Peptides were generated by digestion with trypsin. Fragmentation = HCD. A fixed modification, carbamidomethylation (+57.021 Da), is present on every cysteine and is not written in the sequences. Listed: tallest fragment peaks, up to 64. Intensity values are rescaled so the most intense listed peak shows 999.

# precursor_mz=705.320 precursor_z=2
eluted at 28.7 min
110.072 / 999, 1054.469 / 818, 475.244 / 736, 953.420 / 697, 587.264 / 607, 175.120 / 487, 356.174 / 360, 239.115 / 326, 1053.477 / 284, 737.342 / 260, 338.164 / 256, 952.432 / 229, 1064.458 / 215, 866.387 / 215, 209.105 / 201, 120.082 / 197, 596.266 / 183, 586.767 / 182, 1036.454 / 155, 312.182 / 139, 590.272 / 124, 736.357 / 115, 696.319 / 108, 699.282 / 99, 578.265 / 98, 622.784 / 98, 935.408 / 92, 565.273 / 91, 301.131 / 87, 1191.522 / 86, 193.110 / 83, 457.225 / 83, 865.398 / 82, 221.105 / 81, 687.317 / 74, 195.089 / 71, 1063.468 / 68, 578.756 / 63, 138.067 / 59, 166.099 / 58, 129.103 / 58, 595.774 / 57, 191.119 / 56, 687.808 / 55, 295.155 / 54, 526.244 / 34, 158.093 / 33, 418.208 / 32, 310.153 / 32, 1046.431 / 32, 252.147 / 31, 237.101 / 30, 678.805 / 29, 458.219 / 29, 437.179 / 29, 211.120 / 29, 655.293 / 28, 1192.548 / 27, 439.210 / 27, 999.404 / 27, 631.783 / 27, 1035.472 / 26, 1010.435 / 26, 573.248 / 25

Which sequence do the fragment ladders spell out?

The precursor ion (m/z 705.320, charge 2+) has a neutral mass of 1408.625 Da.

Here is the y series, read from the C-terminus and starting from water plus a proton (19.018):
y1 175.120: +156.102 = R
y2 312.182: +137.062 = H
y3 475.244: +163.062 = Y
y4 590.272: +115.028 = maybe D
y5 737.342: +147.070 = F
y6 866.387: +129.045 = E
y7 953.420: +87.033 = S
y8 1054.469: +101.049 = T
y9 1191.522: +137.053 = H
From the final y ion to the whole peptide (MH+): 218.11 = possibly A + F

b ladder from the N-terminus, baseline proton = 1.007:
b 356.174: +355.167 = unidentified residues
b 457.225: +101.051 = T
b 935.408: +478.183 = unidentified residues
MH+ minus water minus the last b ion: 456.21 = unidentified residues

Sequence with mass gaps: <218.11>HTSEF<115.028>YHR.

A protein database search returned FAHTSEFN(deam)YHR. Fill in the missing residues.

- FA: calculated 218.106, observed 218.11
- N(deam): calculated 115.027, observed 115.028
Its calculated mass is 1408.616 Da, and the precursor gives 1408.625.

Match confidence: 99%
Interpreted peaks:
mz,ion
175.120,y1
312.182,y2
475.244,y3
590.272,y4
737.342,y5
866.387,y6
953.420,y7
1054.469,y8
1191.522,y9
596.266,y9^2+
631.783,y10^2+
356.174,b3
457.225,b4
935.408,b8
158.093,y1-NH3
295.155,y2-NH3
458.219,y3-NH3
573.248,y4-NH3
1036.454,y8-H2O
587.264,y9-H2O^2+
622.784,y10-H2O^2+
338.164,b3-H2O
439.210,b4-H2O
526.244,b5-H2O
655.293,b6-H2O
191.119,a2
696.319,precursor-H2O^2+
209.105,AH internal
211.120,HT-CO internal
221.105,HT-H2O internal
239.115,HT internal
301.131,YH internal
310.153,AHT internal
110.072,imm(H)
120.082,imm(F)